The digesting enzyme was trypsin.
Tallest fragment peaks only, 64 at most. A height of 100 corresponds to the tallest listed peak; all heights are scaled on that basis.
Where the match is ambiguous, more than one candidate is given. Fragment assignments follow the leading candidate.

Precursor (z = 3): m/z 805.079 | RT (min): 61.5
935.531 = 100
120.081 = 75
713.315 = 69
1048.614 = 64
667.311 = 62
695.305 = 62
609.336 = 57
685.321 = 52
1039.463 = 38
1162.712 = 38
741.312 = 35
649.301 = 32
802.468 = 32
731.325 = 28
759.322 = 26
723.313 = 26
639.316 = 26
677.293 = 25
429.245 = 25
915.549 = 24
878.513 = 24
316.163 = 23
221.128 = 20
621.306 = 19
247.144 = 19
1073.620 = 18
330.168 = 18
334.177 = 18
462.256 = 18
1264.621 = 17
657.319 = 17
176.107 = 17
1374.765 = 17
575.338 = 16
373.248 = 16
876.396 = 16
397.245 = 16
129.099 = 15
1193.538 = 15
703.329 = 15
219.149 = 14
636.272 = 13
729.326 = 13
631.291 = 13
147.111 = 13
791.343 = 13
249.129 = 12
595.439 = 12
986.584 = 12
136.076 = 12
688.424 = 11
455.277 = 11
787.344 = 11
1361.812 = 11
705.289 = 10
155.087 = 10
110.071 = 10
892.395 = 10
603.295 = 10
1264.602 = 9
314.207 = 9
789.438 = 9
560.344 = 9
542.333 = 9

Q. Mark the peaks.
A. 110.07 [immonium H]; 120.08 [immonium F]; 136.08 [immonium Y]; 147.11 [y1]; 221.13 [a2]; 462.26 [y4]; 575.34 [y5]; 688.42 [y6]; 729.33 [b7]; 802.47 [y7]; 876.40 [b8]; 915.55 [y8]; 986.58 [y9]; 1039.46 [b9]; 1073.62 [y10]; 1193.54 [b11]; 1374.77 [y13]

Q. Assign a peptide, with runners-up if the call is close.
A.
1) FTGGQTHFYPGFSALNLIDVTK - 99%
Further peaks fit a co-eluting peptide: VFSILLGGVIPDHLK, charge 2, m/z 804.48; its peaks: 247.14 [b2]; 334.18 [b3]; 560.34 [b5]; 609.34 [y5]; 878.51 [y8]; 935.53 [y9]; 1048.61 [y10]; 1361.81 [y13]